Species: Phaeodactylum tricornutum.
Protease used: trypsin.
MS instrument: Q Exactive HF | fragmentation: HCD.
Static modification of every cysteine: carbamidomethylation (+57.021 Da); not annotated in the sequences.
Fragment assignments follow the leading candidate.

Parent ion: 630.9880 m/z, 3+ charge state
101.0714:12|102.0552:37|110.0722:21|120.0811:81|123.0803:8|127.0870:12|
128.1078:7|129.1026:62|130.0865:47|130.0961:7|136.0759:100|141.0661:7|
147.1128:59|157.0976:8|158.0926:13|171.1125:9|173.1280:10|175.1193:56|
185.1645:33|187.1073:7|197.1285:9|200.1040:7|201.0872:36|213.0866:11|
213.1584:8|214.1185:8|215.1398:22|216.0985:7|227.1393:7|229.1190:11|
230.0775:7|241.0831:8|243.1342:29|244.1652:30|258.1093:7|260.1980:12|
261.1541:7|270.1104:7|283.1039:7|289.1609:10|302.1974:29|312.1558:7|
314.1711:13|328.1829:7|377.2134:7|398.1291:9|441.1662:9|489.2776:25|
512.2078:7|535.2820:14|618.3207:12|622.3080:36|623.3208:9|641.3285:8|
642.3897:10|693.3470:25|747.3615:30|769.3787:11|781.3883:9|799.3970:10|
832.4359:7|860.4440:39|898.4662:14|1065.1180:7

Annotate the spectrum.
136.08 (Imm-Y), 175.12 (y1), 860.44 (y7), 102.06 (Imm-E), 185.16 (a2), 747.36 (y6), 489.28 (y4), 158.09 (y1-NH3), 101.07 (Imm-Q), 618.32 (y5), 769.38 (b8), 289.16 (y2), 623.32 (b7-H2O), 213.16 (b2), 641.33 (b7), 230.08 (int GGD)

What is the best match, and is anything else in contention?
VIQGGDAQYVLEETVNR
Probability: 99%